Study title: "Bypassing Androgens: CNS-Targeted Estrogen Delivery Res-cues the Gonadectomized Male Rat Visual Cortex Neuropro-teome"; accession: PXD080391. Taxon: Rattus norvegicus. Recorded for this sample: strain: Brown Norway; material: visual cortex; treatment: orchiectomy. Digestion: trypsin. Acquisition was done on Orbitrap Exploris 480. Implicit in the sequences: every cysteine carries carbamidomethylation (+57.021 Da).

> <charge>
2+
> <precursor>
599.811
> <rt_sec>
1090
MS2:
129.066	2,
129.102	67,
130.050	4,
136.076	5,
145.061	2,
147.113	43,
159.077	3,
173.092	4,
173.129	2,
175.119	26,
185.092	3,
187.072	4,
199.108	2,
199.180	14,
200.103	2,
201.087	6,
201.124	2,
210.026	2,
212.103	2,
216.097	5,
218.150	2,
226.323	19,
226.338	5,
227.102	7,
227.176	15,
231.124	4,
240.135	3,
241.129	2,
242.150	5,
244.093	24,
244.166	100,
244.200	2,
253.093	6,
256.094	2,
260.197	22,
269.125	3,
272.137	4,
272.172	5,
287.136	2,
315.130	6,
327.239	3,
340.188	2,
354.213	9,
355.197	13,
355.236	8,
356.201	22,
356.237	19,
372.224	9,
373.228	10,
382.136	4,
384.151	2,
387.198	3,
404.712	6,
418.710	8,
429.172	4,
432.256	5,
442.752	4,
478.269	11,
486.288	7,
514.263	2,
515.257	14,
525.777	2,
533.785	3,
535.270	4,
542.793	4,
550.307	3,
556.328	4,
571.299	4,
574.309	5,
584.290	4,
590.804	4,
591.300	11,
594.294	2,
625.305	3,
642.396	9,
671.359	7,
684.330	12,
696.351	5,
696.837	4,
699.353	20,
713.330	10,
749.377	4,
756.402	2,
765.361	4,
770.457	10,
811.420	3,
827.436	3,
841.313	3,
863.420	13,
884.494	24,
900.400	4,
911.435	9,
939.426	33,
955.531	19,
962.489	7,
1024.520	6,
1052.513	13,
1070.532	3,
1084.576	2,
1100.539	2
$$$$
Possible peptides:
1) GGEANQRPELK - 99%
Bonds covered: 9 of 10; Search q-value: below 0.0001; Measured neutral mass: 1197.607 Da; Order not fixed by the main ion series: P8-E9
Fragment matches:
129.102 → y1-H2O
147.113 → y1
939.426 → b9
884.494 → y7
244.093 → b3
260.197 → y2
955.531 → y8
1052.513 → b10
478.269 → y8 2+
591.300 → precursor-NH3 2+
770.457 → y6
713.330 → b7
911.435 → a9
642.396 → y5
486.288 → y4
1024.520 → a10
315.130 → b4
216.097 → a3
442.752 → y7 2+
571.299 → y10 2+
429.172 → b5
542.793 → y9 2+
590.804 → precursor-H2O 2+
533.785 → y9-H2O 2+
1084.576 → y9
340.188 → internal PEL
287.136 → a4